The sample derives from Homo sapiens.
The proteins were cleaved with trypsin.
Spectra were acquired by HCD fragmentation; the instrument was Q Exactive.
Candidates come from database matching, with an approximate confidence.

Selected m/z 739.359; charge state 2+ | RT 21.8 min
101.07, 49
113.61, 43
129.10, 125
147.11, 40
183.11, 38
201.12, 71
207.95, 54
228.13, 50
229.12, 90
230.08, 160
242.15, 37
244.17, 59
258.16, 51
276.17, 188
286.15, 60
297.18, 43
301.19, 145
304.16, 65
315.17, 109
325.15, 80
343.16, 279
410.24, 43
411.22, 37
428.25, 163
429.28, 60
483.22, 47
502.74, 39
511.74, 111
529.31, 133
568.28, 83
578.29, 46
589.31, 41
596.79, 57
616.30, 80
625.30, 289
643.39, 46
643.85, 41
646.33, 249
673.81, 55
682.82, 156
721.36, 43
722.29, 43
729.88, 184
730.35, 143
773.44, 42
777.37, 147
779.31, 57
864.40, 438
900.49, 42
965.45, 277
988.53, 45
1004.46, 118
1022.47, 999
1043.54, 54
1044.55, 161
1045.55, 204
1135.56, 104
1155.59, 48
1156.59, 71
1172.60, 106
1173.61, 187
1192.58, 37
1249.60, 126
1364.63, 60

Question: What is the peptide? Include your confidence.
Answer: LN[Deamidated]GGLGTSMGC[Carbamidomethyl]KGPK (high, 99%)

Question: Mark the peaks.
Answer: y1-H2O 129.10; y1 147.11; a2 201.12; internal GGL 228.13; b2 229.12; internal N[Deamidated]GG 230.08; y2 244.17; y3 301.19; a4 315.17; b4-H2O 325.15; b4 343.16; y4 429.28; y9 2+ 483.22; y10-H2O 2+ 502.74; y10 2+ 511.74; y11 2+ 568.28; y5 589.31; y12 2+ 596.79; y13-H2O 2+ 616.30; y13 2+ 625.30; y6 646.33; y14-H2O 2+ 673.81; y14 2+ 682.82; precursor-H2O 2+ 730.35; y7 777.37; y8 864.40; y9 965.45; y10-H2O 1004.46; y10 1022.47; y11 1135.56; y12 1192.58; y13 1249.60; y14 1364.63

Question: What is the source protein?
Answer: UTP--glucose-1-phosphate uridylyltransferase (UGP2, Q16851), residues 113 to 127.

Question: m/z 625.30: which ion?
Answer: m/z 625.30: y13 2+, the last 13 residues (GGLGTSMGCKGPK), charge 2+.

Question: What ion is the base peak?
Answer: The ion observed at m/z 1022.47 is y10. It represents the last 10 residues (GTSMGCKGPK), charge 1+.